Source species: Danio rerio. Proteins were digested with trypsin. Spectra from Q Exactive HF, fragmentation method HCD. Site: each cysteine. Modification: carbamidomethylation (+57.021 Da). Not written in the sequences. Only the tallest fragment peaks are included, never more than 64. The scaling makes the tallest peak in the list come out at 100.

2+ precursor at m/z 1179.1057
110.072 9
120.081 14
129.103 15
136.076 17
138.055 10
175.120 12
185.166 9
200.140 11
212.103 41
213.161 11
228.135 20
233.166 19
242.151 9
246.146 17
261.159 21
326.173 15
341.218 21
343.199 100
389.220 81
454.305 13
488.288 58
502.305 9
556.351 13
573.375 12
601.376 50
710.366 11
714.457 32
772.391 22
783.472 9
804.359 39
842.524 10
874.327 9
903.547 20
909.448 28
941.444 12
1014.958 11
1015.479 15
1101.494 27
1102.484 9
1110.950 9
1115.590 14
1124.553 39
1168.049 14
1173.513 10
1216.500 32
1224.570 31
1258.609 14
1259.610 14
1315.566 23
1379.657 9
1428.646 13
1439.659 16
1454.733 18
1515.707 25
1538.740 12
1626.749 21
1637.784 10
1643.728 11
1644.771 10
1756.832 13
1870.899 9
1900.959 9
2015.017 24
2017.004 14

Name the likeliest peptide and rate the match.
FIQVLLQSLVDGDKDDNNPNL
ID confidence: high, 99%

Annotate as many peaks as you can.
246.146 is y2, 343.199 is y3, 1101.494 is y10, 1216.500 is y11, 1315.566 is y12, 1428.646 is y13, 1515.707 is y14, 1643.728 is y15, 1756.832 is y16, 261.159 is b2, 389.220 is b3, 488.288 is b4, 601.376 is b5, 714.457 is b6, 842.524 is b7, 1900.959 is b17, 2015.017 is b18, 228.135 is y2-H2O, 326.173 is y3-NH3, 1626.749 is y15-NH3, 233.166 is a2, 573.375 is a5, 185.166 is int. VL-CO, 212.103 is int. NP, 213.161 is int. VL, 242.151 is int. IQ, 341.218 is int. IQV, 454.305 is int. IQVL, 120.081 is imm. F

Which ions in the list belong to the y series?
y2, y3, y10, y11, y12, y13, y14, y15 and y16.

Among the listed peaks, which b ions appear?
b2, b3, b4, b5, b6, b7, b17 and b18.

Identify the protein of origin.
Glycolipid transfer protein (gltp, A2BG43), residues 103 to 123.